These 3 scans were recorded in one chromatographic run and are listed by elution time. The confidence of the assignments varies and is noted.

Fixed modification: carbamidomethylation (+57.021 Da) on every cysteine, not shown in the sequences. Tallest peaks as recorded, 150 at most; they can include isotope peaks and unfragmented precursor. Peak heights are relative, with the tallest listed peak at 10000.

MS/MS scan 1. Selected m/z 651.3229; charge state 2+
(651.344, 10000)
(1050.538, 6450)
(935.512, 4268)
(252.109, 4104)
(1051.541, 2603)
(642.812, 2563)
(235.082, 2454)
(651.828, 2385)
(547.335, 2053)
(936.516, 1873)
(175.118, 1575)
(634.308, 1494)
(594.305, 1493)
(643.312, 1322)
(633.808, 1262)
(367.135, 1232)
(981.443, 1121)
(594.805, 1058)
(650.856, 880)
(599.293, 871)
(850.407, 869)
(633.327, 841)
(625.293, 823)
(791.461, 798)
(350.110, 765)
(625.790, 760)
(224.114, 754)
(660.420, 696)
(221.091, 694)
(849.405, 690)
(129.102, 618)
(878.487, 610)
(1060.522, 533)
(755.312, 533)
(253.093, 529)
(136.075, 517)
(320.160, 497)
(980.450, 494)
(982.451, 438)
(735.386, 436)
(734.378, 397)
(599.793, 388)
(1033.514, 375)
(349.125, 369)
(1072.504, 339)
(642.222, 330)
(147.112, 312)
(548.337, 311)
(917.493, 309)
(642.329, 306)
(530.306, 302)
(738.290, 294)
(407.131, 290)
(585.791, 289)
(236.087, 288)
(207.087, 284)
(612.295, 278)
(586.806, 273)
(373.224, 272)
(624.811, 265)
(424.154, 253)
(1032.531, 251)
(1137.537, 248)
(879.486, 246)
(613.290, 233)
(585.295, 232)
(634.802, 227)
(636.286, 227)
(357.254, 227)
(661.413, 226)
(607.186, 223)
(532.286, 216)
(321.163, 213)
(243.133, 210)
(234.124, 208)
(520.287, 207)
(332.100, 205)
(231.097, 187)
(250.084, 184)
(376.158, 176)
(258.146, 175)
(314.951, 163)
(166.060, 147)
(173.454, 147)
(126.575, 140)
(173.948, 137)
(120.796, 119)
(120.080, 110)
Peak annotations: y1 +R = 175.118, y4 +PFK = 547.335, y5 +L = 660.420, y6 +M = 791.461, y7 +S = 878.487, y8 +G = 935.512, y9 +N[+0.9840] = 1050.538, y10 2+ +H = 594.305, b2 +NH = 252.109, b3 +N[+0.9840] = 367.135, b4 +G = 424.154, b6 +SM = 642.222, b7 +L = 755.312, y4-NH3 = 530.306, y8-H2O = 917.493, y9-H2O = 1032.531, y9-NH3 = 1033.514, y10-H2O 2+ = 585.295, y10-NH3 2+ = 585.791, b2-NH3 = 235.082, b3-H2O = 349.125, b3-NH3 = 350.110, b4-NH3 = 407.131, b7-NH3 = 738.290, a2 = 224.114, precursor-NH3 2+ = 642.812, internal-HN[+0.9840] = 253.093, internal-PFK = 373.224, imm F = 120.080, b2-NH3 isotope = 236.087, y4 isotope = 548.337, y10 2+ isotope = 594.805, precursor-NH3 2+ isotope = 643.312, y7 isotope = 879.486, y8 isotope = 936.516, y9 isotope = 1051.541
Candidate: NHN[+0.9840]GSMLPFKR - 99%

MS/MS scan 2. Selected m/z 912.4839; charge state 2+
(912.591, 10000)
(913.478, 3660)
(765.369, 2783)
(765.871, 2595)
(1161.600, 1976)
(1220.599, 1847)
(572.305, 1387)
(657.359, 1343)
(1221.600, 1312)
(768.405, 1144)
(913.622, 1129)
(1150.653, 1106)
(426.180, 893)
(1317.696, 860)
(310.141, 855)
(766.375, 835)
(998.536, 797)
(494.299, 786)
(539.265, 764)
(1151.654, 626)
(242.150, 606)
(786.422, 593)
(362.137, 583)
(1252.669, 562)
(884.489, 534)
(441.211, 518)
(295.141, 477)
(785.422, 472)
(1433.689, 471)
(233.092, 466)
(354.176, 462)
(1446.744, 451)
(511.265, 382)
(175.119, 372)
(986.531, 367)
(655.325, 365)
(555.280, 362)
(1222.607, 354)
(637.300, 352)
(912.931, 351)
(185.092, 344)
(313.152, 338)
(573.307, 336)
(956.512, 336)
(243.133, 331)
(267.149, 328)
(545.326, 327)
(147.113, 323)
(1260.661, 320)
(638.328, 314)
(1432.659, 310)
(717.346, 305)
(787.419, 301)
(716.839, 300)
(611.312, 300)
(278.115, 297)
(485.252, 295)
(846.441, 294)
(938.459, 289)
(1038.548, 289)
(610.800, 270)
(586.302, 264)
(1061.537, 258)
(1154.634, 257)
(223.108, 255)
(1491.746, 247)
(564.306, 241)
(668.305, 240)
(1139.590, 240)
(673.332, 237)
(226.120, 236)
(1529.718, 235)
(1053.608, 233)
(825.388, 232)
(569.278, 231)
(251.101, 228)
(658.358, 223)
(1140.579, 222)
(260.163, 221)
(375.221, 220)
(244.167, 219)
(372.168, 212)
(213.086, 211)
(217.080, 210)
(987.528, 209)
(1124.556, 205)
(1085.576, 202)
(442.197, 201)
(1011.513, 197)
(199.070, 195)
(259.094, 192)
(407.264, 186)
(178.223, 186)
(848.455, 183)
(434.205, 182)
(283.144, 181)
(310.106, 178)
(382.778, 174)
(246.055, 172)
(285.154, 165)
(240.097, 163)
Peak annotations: y2 +QL = 260.163, y5 +PSQ = 572.305, y9 = 1038.548, b3 +FSH = 372.168, b4 +L = 485.252, b5 +T = 586.302, b6 +S = 673.332, b7 +L = 786.422, b9 +PQ = 1011.513, b10 +Q = 1139.590, b11 +L = 1252.669, y2-H2O = 242.150, y2-NH3 = 243.133, y5-NH3 = 555.280, b6-H2O = 655.325, b7-H2O = 768.405, y5 isotope = 573.307, b7 isotope = 787.419
Candidate: FSHLTSLPQQLPSQQL - 99%

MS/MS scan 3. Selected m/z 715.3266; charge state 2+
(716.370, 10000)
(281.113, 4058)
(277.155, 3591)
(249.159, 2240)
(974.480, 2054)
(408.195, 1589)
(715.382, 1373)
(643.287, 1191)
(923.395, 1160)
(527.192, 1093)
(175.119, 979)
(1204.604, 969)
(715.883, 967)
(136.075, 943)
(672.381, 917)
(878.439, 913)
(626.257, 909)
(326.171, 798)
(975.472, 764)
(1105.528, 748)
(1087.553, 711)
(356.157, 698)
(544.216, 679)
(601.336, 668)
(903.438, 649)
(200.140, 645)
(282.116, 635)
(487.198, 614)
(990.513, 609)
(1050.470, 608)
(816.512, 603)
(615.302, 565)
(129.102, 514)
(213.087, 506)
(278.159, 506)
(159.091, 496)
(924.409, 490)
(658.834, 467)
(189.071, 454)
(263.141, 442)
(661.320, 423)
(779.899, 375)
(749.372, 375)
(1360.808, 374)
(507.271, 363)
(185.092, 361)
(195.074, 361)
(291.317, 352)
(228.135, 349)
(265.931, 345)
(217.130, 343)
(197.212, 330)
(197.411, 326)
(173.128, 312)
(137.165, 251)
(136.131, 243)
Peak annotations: y2 +FD = 281.113, y9 = 923.395, b2 +YI = 277.155, b3 +M = 408.195, b10 = 1050.470, a2 = 249.159, internal-PSGN = 356.157, internal-PSGNM = 487.198, internal-PSGNMG = 544.216, imm Y = 136.075, b2 isotope = 278.159, y2 isotope = 282.116
Candidate: YIMVPSGNMGVFD - 80%

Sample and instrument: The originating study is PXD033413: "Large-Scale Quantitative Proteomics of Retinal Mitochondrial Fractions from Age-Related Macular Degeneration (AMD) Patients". The sample originates from Homo sapiens. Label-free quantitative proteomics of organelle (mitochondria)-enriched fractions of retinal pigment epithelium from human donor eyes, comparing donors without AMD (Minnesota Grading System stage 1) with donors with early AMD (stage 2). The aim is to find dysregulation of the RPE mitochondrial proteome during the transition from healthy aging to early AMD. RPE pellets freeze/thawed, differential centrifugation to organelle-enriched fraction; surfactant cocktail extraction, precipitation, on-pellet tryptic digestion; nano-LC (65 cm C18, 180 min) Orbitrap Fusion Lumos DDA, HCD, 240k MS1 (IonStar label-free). Experimental condition: material: retinal pigment epithelium, organelle-enriched fraction; clinical group: no AMD (Minnesota Grading System stage 1). Digestion of the proteins employed trypsin. The instrument used was Orbitrap Fusion Lumos.